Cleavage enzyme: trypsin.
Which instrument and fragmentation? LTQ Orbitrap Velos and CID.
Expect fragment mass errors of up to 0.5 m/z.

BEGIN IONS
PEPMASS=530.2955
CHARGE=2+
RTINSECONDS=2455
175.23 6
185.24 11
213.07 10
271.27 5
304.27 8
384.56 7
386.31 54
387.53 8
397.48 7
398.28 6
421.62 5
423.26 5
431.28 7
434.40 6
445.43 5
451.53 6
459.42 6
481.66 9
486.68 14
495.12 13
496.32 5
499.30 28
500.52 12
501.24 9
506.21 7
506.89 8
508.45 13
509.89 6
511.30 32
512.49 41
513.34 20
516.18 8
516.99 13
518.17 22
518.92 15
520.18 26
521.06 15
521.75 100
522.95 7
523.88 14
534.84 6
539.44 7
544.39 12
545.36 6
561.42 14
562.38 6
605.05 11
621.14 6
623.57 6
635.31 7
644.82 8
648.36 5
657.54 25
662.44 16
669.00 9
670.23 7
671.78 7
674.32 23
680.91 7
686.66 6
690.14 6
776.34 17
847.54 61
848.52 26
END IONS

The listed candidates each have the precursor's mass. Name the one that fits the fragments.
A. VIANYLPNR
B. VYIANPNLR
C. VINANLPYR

Candidate A, VIANYLPNR. Matches among the b and y ions: 10 for A, 3 for B and 6 for C.

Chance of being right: 99%
Peak labels: 175.23 -> y1, 185.24 -> a2, 271.27 -> y2-H2O, 386.31 -> y3, 398.28 -> b4, 499.30 -> y4, 521.75 -> precursor-H2O 2+, 544.39 -> b5-NH3, 545.36 -> b5-NH3 isotope, 561.42 -> b5, 562.38 -> b5 isotope, 662.44 -> y5, 674.32 -> b6, 776.34 -> y6, 847.54 -> y7, 848.52 -> y7 isotope